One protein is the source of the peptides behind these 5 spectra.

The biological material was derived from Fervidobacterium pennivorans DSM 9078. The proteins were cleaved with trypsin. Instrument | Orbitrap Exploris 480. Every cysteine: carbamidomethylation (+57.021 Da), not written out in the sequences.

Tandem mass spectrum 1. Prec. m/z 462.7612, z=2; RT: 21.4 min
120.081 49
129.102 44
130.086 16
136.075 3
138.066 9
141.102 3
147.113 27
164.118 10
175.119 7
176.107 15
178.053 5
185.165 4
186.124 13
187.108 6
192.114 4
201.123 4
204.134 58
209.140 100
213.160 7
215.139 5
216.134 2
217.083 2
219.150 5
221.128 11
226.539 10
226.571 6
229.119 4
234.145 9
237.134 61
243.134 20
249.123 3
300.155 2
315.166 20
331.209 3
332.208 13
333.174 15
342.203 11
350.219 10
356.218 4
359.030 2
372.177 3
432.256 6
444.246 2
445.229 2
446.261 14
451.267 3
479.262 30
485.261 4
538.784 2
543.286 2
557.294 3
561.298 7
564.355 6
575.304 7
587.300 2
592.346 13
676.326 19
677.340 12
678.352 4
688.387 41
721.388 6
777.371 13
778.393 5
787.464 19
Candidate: HVIEIEGK
Confidence: secure
Matched peaks: 129.102 [y(1)-H2O], 130.086 [y(1)-NH3], 147.113 [y(1)], 185.165 [internal VI-CO], 186.124 [y(2)-H2O], 187.108 [y(2)-NH3], 204.134 [y(2)], 209.140 [a(2)], 213.160 [internal VI], 215.139 [internal IE-CO], 237.134 [b(2)], 243.134 [internal IE], 300.155 [internal IEG], 315.166 [y(3)-H2O], 332.208 [b(3)-H2O], 333.174 [y(3)], 342.203 [internal VIE], 350.219 [b(3)], 356.218 [internal IEI], 372.177 [internal EIE], 446.261 [y(4)], 451.267 [a(4)], 479.262 [b(4)], 485.261 [internal IEIE], 557.294 [y(5)-H2O], 564.355 [a(5)], 575.304 [y(5)], 592.346 [b(5)], 688.387 [y(6)], 721.388 [b(6)], 787.464 [y(7)]

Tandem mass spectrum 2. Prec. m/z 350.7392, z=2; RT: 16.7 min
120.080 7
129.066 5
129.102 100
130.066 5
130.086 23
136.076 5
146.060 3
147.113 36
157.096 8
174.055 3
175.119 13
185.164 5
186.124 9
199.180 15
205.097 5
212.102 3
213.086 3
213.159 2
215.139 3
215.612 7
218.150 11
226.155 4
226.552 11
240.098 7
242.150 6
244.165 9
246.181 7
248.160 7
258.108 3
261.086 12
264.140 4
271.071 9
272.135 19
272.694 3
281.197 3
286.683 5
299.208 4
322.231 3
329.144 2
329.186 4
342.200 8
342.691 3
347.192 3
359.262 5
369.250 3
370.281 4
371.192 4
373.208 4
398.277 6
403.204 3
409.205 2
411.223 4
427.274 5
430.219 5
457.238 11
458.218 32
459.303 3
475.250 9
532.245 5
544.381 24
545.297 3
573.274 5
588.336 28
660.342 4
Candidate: GVGKLVK
Confidence: probable
Matched peaks: 129.102 [a(2)], 130.086 [y(1)-NH3], 147.113 [y(1)], 157.096 [b(2)], 186.124 [a(3)], 246.181 [y(2)], 272.694 [y(5)++], 299.208 [internal GKL], 322.231 [y(6)++], 359.262 [y(3)], 398.277 [internal VGKL], 544.381 [y(5)]

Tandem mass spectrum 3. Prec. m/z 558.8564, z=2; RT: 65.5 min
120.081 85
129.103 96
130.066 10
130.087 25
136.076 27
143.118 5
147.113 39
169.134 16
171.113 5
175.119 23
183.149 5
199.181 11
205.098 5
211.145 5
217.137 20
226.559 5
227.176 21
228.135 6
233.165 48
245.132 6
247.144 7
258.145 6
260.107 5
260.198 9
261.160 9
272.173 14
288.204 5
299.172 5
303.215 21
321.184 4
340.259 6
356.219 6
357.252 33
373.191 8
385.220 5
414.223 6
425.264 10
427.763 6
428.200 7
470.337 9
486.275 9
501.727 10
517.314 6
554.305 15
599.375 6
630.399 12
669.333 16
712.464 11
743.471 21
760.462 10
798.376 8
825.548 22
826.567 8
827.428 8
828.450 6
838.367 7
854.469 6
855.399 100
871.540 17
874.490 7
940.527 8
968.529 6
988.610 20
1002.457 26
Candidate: KYLLELPLK
Confidence: secure
Matched peaks: 129.103 [y(1)-H2O], 130.087 [y(1)-NH3], 136.076 [imm Y], 147.113 [y(1)], 260.198 [y(2)], 356.219 [internal LLE], 357.252 [y(3)], 470.337 [y(4)], 599.375 [y(5)], 712.464 [y(6)], 760.462 [b(6)], 825.548 [y(7)], 988.610 [y(8)]

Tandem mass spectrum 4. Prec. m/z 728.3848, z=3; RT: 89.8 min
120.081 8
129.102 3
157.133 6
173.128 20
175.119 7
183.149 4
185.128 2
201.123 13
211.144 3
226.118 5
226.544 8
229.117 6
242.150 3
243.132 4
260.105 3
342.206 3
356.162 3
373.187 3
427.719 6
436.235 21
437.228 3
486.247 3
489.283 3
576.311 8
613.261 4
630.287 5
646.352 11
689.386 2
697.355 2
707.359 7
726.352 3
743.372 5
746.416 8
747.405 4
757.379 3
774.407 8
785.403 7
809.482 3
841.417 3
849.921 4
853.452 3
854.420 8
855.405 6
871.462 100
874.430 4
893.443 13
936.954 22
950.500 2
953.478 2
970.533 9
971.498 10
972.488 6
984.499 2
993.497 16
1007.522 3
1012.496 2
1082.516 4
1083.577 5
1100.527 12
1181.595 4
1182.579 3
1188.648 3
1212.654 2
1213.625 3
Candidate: QMIAGELEVELVPQGTLAER
Confidence: secure
Matched peaks: 157.133 [internal IA-CO], 175.119 [y(1)], 185.128 [internal IA], 201.123 [internal EV-CO], 226.118 [internal PQ], 229.117 [internal EV], 242.150 [internal IAG], 243.132 [internal EL], 260.105 [b(2)], 356.162 [b(3)-NH3], 373.187 [b(3)], 427.719 [y(8)-NH3++], 436.235 [y(8)++], 613.261 [b(6)-NH3], 630.287 [b(6)], 646.352 [y(6)], 726.352 [b(7)-NH3], 743.372 [b(7)], 757.379 [y(7)-NH3], 774.407 [y(7)], 853.452 [y(8)-H2O], 871.462 [y(8)], 953.478 [b(9)-H2O], 970.533 [y(9)], 971.498 [b(9)], 1082.516 [b(10)-H2O], 1100.527 [b(10)], 1212.654 [y(11)], 1213.625 [b(11)]

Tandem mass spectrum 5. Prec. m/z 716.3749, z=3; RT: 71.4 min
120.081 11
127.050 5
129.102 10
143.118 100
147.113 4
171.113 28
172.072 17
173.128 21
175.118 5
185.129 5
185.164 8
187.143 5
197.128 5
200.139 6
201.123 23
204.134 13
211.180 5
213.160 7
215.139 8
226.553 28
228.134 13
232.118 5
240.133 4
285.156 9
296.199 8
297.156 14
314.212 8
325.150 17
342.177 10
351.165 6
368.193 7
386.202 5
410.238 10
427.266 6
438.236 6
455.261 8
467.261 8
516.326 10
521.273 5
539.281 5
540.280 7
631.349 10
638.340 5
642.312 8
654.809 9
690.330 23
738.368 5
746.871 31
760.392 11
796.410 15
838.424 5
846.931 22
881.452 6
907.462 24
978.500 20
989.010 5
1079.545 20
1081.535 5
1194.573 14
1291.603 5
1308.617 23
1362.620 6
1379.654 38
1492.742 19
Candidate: GIGNLTVIANDTAFEDRGVGK
Confidence: secure
Matched peaks: 120.081 [imm F], 129.102 [y(1)-H2O], 143.118 [a(2)], 147.113 [y(1)], 171.113 [b(2)], 172.072 [internal GN], 173.128 [internal TV-CO], 185.129 [internal IA], 185.164 [internal VI-CO], 187.143 [internal LT-CO], 197.128 [internal LT-H2O], 200.139 [a(3)], 201.123 [internal TV], 204.134 [y(2)], 213.160 [internal VI], 215.139 [internal LT], 228.134 [b(3)], 285.156 [internal IGN], 325.150 [b(4)-NH3], 342.177 [b(4)], 386.202 [internal GNLT], 427.266 [a(5)], 438.236 [b(5)-NH3], 455.261 [b(5)], 516.326 [y(5)], 539.281 [b(6)-NH3], 540.280 [y(10)++], 631.349 [y(6)], 654.809 [y(12)++], 690.330 [y(13)++], 738.368 [y(14)-NH3++], 746.871 [y(14)++], 760.392 [y(7)], 796.410 [y(15)++], 838.424 [y(16)-NH3++], 846.931 [y(16)++], 907.462 [y(8)], 978.500 [y(9)], 989.010 [y(19)++], 1079.545 [y(10)], 1194.573 [y(11)], 1291.603 [y(12)-NH3], 1308.617 [y(12)], 1362.620 [y(13)-NH3], 1379.654 [y(13)], 1492.742 [y(14)]

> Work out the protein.
3-oxoacid CoA-transferase, A subunit (Ferpe_0536, H9UAY1).

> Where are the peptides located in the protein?
GIGNLTVIANDTAFEDRGVGK (41-61), GVGKLVK (58-64), QMIAGELEVELVPQGTLAER (85-104), HVIEIEGK (130-137), KYLLELPLK (138-146).

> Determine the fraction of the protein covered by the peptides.
28%, that is 61 of 218 residues.